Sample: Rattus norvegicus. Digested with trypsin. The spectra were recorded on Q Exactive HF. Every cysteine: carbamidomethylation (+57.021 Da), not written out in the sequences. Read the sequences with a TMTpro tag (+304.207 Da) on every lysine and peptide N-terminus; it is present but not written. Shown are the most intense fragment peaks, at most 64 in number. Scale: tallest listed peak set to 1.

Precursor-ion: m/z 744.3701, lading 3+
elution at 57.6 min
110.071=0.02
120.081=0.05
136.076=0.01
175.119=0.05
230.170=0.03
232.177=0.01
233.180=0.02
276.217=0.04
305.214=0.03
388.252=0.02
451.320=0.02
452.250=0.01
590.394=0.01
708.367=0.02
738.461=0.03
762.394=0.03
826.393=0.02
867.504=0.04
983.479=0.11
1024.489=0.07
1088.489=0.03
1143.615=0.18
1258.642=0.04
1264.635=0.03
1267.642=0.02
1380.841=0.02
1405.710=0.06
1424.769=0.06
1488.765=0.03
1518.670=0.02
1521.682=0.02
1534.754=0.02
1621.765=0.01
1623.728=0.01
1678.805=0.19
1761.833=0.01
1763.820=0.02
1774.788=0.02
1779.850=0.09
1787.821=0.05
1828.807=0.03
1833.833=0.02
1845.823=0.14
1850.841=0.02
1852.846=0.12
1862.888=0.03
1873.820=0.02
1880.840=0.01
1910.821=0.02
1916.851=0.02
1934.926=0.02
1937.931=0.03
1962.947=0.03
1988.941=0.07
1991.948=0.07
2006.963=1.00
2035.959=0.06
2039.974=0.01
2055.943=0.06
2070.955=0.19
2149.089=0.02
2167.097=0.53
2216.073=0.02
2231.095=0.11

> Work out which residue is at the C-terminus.
Arginine [R].

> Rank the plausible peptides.
M[+15.9949]TGSEFDFEEMKR
Estimated confidence: high

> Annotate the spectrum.
175.119 [y1], 738.461 [y3], 867.504 [y4], 1143.615 [y6], 1258.642 [y7], 1405.710 [y8], 1534.754 [y9], 1678.805 [y11], 1779.850 [y12], 452.250 [b1], 826.393 [b5], 1088.489 [b7], 590.394 [y2-NH3], 1761.833 [y12-H2O], 762.394 [b5-CH4SO], 1024.489 [b7-CH4SO], 2039.974 [b12-NH3], 2231.095 [precursor], 120.081 [imm. F], 305.214 [cleaved tag]

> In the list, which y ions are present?
y1, y3, y4, y6, y7, y8, y9, y11 and y12.

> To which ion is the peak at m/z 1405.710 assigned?
The ion y8 gives the peak at m/z 1405.710; it corresponds to the last 8 residues (FDFEEMKR), charge 1+.

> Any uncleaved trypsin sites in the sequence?
Missed after K12; count 1.

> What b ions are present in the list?
b1, b5 and b7.